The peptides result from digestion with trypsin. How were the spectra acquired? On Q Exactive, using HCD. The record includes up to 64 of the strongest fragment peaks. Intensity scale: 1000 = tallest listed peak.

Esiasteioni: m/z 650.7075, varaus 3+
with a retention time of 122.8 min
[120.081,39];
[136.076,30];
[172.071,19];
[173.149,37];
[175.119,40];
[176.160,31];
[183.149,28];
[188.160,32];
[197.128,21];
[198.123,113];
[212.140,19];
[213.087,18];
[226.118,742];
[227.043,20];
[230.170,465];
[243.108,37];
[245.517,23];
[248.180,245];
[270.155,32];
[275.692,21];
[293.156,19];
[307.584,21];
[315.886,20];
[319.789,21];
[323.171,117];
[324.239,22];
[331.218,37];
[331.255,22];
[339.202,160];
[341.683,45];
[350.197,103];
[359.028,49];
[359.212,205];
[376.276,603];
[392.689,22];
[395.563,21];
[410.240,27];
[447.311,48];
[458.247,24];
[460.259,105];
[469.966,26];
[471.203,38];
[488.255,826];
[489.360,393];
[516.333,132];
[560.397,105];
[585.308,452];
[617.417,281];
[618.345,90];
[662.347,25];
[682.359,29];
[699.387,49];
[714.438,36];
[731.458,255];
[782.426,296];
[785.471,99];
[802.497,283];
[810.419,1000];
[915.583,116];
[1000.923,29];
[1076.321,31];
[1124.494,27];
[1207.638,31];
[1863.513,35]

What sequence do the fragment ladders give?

Precursor (3+) at m/z 650.7075: neutral mass 1949.101 Da.

Starting from water plus a proton (19.018), the y series reads from the C-terminus:
y1 376.276: +357.258 = K(+229.16)
y2 489.360: +113.084 = L/I
y3 560.397: +71.037 = A
y4 617.417: +57.020 = G
y5 731.458: +114.041 = N
y6 802.497: +71.039 = A
y7 915.583: +113.086 = L/I
From the last y ion to the intact peptide (MH+): 1034.52 = unidentified residues

b ladder (N-terminus first), start = proton (1.007):
b1 359.212: +358.205 = E with the terminal +229.16
b2 488.255: +129.043 = E
b3 585.308: +97.053 = P
b4 682.359: +97.051 = P
b5 810.419: +128.060 = Q

Across the two ladders, b 810.419 to the complement of y 915.583: 225.11 = a gap that fits P + Q (order open)

The steps fix (tmt)-EEPPQ(225.11 Da)LANGALK(tmt), where a mass stands for residues that they leave open. Each L may be isoleucine.

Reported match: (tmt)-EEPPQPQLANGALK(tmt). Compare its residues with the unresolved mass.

PQ accounts for the 225.11 gap (calc. 225.111).
Calculated mass 1949.099 Da; observed 1949.101 Da.

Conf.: 0.99
Assignments:
376.276	y(1)
489.360	y(2)
560.397	y(3)
617.417	y(4)
731.458	y(5)
802.497	y(6)
915.583	y(7)
359.212	b(1)
488.255	b(2)
585.308	b(3)
682.359	b(4)
810.419	b(5)
714.438	y(5)-NH3
785.471	y(6)-NH3
331.218	a(1)
460.259	a(2)
782.426	a(5)
172.071	int(NG)
198.123	int(PQ-CO)
226.118	int(PQ)
243.108	int(ANG)
323.171	int(PPQ)
339.202	int(PQL)
410.240	int(PQLA)
230.170	cleaved tag